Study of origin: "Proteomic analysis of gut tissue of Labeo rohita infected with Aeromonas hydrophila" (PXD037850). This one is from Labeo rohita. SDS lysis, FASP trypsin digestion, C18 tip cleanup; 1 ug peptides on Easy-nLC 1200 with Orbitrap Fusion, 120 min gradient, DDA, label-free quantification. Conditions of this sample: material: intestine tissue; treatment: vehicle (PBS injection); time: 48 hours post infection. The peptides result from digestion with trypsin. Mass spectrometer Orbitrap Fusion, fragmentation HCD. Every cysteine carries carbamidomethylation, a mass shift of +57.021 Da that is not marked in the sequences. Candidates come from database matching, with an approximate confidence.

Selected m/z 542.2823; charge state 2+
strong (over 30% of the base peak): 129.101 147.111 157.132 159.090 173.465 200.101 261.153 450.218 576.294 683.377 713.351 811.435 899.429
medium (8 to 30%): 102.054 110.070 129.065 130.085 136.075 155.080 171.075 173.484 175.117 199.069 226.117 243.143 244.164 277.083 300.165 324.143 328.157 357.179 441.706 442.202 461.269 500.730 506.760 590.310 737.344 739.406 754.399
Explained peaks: {"147.11": "y1+", "576.29": "y5+", "713.35": "y6+", "357.18": "y6++", "899.43": "y7+", "450.22": "y7++", "506.76": "y8++", "129.10": "y1-H2O+", "130.09": "y1-NH3+", "441.71": "y7-NH3++", "157.13": "a2+", "102.05": "imm E", "110.07": "imm H", "159.09": "imm W"}
Top hit: ALWHAEQTK, very strong
Monoisotopic mass: 1082.5509 Da
Bonds covered: 5 of 8
Observed mass: 1082.550 Da
Residues the ladder does not order: A5-T8